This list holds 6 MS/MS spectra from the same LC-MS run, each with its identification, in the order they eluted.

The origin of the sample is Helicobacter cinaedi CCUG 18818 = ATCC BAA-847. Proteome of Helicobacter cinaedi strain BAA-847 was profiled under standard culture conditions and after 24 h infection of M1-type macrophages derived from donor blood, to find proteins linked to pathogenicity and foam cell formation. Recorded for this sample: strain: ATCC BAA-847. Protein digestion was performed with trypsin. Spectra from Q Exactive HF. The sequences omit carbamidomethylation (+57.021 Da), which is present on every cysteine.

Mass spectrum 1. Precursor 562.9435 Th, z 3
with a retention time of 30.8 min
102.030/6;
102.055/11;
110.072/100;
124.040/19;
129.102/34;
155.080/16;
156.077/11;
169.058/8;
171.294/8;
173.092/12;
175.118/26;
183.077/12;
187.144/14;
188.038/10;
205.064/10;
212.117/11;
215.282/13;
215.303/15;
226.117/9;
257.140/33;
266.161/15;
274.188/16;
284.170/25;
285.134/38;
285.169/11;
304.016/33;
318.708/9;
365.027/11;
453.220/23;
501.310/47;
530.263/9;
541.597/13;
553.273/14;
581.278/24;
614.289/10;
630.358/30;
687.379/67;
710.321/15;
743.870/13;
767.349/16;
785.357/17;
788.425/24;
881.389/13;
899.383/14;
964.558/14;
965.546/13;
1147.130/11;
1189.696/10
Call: EANRQEGNTGENLVR, probability 99%
PTMs: none; Precursor error: +0.3 ppm; Share of listed intensity explained: 42%; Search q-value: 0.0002; From protein: Small ribosomal subunit protein uS4 (rpsD, A0AAI8QGD9); Protein positions: 80-94; Observed mass: 1685.809 Da
What each peak is: [(102.055, "a_1"), (173.092, "a_2"), (175.118, "y_1"), (183.077, "b_2-H2O"), (274.188, "y_2"), (285.169, "internal-RQ"), (453.220, "b_4-H2O"), (501.310, "y_4"), (581.278, "b_5-H2O"), (630.358, "y_5"), (687.379, "y_6"), (710.321, "b_6-H2O"), (743.870, "y_13++"), (767.349, "b_7-H2O"), (785.357, "b_7"), (788.425, "y_7"), (881.389, "b_8-H2O"), (899.383, "b_8")]

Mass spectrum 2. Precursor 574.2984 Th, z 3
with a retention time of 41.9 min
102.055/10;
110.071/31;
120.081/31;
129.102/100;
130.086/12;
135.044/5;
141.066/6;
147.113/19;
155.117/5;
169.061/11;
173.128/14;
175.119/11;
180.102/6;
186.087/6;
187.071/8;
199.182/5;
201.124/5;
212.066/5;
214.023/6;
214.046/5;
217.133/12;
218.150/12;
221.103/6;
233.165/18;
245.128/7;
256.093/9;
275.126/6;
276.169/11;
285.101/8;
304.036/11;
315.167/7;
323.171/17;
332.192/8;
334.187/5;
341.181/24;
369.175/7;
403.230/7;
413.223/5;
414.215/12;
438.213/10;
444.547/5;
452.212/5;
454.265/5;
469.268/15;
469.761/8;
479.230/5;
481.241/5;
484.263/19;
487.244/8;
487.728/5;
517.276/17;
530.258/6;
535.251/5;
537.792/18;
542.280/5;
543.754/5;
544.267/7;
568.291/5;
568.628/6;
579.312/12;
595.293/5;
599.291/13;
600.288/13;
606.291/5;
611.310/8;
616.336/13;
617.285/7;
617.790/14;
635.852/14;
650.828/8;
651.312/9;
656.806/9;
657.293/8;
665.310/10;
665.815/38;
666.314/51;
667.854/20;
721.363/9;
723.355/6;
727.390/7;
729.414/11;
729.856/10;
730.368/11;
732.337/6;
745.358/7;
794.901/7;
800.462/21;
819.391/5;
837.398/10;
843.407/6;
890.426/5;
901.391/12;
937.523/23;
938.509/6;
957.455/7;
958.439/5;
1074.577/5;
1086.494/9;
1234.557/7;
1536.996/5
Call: EGSIIM[Oxidation]HHALVNANAK, probability 99%
PTMs: oxidation on M6; Precursor error: +0.4 ppm; Share of listed intensity explained: 42%; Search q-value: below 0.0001; Observed mass: 1719.873 Da
What each peak is: [(102.055, "a_1"), (110.071, "immonium H"), (129.102, "y_1-H2O"), (130.086, "y_1-NH3"), (147.113, "y_1"), (169.061, "b_2-H2O"), (187.071, "b_2"), (201.124, "y_2-NH3"), (218.150, "y_2"), (256.093, "b_3-H2O"), (315.167, "y_3-NH3"), (332.192, "y_3"), (369.175, "b_4-H2O"), (403.230, "y_4"), (452.212, "b_8-H2O++"), (469.268, "y_9++"), (487.728, "b_9-H2O++"), (517.276, "y_5"), (537.792, "y_10++"), (544.267, "b_10-H2O++"), (568.291, "prec-H2O+++"), (568.628, "prec-NH3+++"), (579.312, "y_11-CH4SO++"), (611.310, "y_11++"), (616.336, "y_6"), (635.852, "y_12-CH4SO++"), (650.828, "b_12-H2O++"), (651.312, "b_12-NH3++"), (667.854, "y_12++"), (729.414, "y_7"), (800.462, "y_8"), (937.523, "y_9"), (1074.577, "y_10")]

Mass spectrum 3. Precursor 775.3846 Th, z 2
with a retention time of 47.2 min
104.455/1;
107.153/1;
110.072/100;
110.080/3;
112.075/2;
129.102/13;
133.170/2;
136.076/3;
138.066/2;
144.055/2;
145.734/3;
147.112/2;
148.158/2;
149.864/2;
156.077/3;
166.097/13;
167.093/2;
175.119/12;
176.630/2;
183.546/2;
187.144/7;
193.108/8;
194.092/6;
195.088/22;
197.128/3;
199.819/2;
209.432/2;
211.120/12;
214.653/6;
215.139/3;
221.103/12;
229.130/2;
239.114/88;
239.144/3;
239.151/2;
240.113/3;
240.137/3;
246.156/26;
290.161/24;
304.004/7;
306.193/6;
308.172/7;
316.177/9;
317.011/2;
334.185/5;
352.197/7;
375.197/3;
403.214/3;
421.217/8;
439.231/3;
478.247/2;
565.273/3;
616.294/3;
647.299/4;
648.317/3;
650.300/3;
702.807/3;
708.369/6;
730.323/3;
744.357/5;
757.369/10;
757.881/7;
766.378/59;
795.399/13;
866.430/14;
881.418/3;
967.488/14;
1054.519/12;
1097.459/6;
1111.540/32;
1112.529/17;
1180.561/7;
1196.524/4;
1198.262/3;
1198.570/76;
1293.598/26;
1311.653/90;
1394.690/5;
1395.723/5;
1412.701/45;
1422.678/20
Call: HTLSGSTASGLYEAR, probability 99%
PTMs: none; Precursor error: +0.9 ppm; Share of listed intensity explained: 70%; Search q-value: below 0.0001; From protein: Carboxynorspermidine/carboxyspermidine decarboxylase (nspC, A0AAI8QGC8); Protein positions: 58-72; Observed mass: 1548.755 Da
What each peak is: [(110.072, "immonium H"), (136.076, "immonium Y"), (175.119, "y_1"), (187.144, "internal-TL-CO"), (197.128, "internal-TL-H2O"), (211.120, "a_2"), (215.139, "internal-TL"), (221.103, "b_2-H2O"), (229.130, "y_2-NH3"), (239.114, "b_2"), (246.156, "y_2"), (334.185, "b_3-H2O"), (352.197, "b_3"), (375.197, "y_3"), (421.217, "b_4-H2O"), (439.231, "b_4"), (478.247, "b_5-H2O"), (565.273, "b_6-H2O"), (708.369, "y_6"), (766.378, "prec-H2O++"), (795.399, "y_7"), (866.430, "y_8"), (881.418, "b_10-H2O"), (967.488, "y_9"), (1054.519, "y_10"), (1111.540, "y_11"), (1180.561, "y_12-H2O"), (1198.570, "y_12"), (1311.653, "y_13"), (1394.690, "y_14-H2O"), (1412.701, "y_14")]

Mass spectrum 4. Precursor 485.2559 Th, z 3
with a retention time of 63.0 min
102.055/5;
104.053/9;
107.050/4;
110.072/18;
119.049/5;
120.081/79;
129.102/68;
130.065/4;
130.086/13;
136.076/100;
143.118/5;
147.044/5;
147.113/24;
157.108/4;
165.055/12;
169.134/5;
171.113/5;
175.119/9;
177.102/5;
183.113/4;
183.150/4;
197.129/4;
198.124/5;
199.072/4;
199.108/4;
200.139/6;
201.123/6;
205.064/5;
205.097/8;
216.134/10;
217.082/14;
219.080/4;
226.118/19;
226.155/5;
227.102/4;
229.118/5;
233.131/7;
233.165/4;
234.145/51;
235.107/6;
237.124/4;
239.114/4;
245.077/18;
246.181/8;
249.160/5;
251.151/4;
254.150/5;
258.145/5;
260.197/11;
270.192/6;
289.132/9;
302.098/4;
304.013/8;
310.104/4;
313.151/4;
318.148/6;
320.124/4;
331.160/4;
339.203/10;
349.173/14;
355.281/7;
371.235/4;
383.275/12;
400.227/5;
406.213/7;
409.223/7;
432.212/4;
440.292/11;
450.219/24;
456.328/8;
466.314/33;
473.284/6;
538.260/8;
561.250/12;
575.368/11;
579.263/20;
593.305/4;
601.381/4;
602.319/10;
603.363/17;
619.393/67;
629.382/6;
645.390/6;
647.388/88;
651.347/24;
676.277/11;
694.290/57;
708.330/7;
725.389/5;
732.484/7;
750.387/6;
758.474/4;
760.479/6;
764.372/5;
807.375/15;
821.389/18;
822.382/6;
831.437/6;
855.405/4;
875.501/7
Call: MDNPTHLGVLTQK, probability 90%
PTMs: none; Precursor error: +4.4 ppm; Share of listed intensity explained: 12%; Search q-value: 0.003; From protein: Nitrogen fixation protein NifU (HCBAA847_0472, A0AAI8MLA6); Protein positions: 23-35; Observed mass: 1452.746 Da
What each peak is: [(104.053, "immonium M"), (110.072, "immonium H"), (129.102, "y_1-H2O"), (130.086, "y_1-NH3"), (147.113, "y_1"), (219.080, "a_2"), (258.145, "y_2-NH3"), (371.235, "y_7-NH3++"), (645.390, "y_6"), (758.474, "y_7")]

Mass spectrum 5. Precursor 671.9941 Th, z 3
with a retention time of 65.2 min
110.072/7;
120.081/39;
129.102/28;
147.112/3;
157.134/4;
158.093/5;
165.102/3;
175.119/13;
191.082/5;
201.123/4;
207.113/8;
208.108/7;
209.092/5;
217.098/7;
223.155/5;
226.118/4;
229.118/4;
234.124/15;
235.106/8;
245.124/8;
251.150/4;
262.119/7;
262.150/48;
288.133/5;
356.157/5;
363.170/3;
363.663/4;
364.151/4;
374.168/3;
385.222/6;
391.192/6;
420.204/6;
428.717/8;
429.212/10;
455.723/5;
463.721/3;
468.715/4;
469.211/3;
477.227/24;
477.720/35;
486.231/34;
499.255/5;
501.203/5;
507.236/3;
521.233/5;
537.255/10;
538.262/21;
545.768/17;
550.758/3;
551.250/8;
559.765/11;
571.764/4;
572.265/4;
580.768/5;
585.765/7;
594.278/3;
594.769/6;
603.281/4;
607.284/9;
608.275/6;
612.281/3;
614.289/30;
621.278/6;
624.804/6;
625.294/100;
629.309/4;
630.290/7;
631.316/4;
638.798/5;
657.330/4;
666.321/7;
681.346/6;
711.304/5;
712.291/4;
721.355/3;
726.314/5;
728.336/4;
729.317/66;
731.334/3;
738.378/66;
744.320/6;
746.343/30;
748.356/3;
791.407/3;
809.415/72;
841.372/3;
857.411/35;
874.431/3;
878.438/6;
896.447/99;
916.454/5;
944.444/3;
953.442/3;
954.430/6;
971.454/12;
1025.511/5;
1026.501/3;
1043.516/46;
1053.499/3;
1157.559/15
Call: IDRNDDKNFSAISFESR, probability 99%
PTMs: none; Precursor error: +2.6 ppm; Share of listed intensity explained: 78%; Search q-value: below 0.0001; From protein: NADH dehydrogenase, C subunit (nuoC, A0ABN0BAJ4); Protein positions: 280-296; Observed mass: 2012.960 Da
What each peak is: [(120.081, "immonium F"), (158.093, "y_1-NH3"), (175.119, "y_1"), (201.123, "a_2"), (207.113, "internal-FS-CO"), (217.098, "internal-FS-H2O"), (229.118, "b_2"), (234.124, "internal-NF-CO"), (235.106, "internal-FS"), (245.124, "y_2-NH3"), (262.119, "internal-NF"), (262.150, "y_2"), (356.157, "b_6-H2O++"), (364.151, "internal-SFE"), (374.168, "y_3-NH3"), (385.222, "b_3"), (391.192, "y_3"), (420.204, "b_7-H2O++"), (429.212, "b_7++"), (477.227, "b_8-H2O++"), (477.720, "b_8-NH3++"), (486.231, "b_8++"), (501.203, "internal-DRND"), (521.233, "y_4-NH3"), (538.262, "y_4"), (550.758, "b_9-H2O++"), (551.250, "b_9-NH3++"), (559.765, "b_9++"), (594.278, "b_10-H2O++"), (594.769, "b_10-NH3++"), (603.281, "b_10++"), (607.284, "y_5-H2O"), (614.289, "b_5"), (625.294, "y_5"), (630.290, "b_11-NH3++"), (638.798, "b_11++"), (666.321, "prec-NH3+++"), (711.304, "b_6-H2O"), (712.291, "b_6-NH3"), (721.355, "y_6-NH3"), (729.317, "b_6"), (738.378, "y_6"), (791.407, "y_7-H2O"), (809.415, "y_7"), (857.411, "b_7"), (878.438, "y_8-H2O"), (896.447, "y_8"), (953.442, "b_8-H2O"), (954.430, "b_8-NH3"), (971.454, "b_8"), (1025.511, "y_9-H2O"), (1043.516, "y_9"), (1157.559, "y_10")]

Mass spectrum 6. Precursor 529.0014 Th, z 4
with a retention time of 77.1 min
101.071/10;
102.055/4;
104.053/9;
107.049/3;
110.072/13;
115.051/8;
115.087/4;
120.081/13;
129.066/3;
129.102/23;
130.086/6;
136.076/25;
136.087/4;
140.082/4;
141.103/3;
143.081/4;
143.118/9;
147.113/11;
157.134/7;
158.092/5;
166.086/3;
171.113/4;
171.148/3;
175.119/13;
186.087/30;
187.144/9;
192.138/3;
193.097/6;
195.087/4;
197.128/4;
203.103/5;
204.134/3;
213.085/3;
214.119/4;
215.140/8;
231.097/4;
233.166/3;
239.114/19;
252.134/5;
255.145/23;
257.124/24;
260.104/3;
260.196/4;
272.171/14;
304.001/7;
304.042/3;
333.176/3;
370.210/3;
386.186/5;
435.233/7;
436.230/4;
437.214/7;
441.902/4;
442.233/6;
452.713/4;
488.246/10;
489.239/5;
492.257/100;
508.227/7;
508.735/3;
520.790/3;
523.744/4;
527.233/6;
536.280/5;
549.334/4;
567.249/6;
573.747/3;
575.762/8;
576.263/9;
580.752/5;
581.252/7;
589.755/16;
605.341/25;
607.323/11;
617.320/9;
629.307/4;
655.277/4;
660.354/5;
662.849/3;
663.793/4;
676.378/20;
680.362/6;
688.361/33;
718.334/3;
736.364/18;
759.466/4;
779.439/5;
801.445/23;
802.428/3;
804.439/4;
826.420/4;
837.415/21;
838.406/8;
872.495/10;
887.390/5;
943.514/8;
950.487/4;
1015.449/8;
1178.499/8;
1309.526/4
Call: THFKDEEQYMQAIGYPR, probability 99%
PTMs: none; Precursor error: +1.4 ppm; Share of listed intensity explained: 44%; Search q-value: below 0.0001; Observed mass: 2111.976 Da
What each peak is: [(101.071, "immonium Q"), (102.055, "immonium E"), (104.053, "immonium M"), (110.072, "immonium H"), (120.081, "immonium F"), (136.076, "immonium Y"), (143.118, "internal-IG-CO"), (158.092, "y_1-NH3"), (171.113, "internal-IG"), (175.119, "y_1"), (239.114, "b_2"), (255.145, "y_2-NH3"), (260.104, "internal-MQ"), (272.171, "y_2"), (370.210, "internal-QAIG"), (386.186, "b_3"), (435.233, "y_3"), (492.257, "y_4"), (508.227, "b_8++"), (580.752, "b_9-H2O++"), (581.252, "b_9-NH3++"), (589.755, "b_9++"), (605.341, "y_5"), (629.307, "b_5"), (655.277, "b_10++"), (676.378, "y_6"), (804.439, "y_7"), (887.390, "b_7"), (1015.449, "b_8"), (1178.499, "b_9"), (1309.526, "b_10")]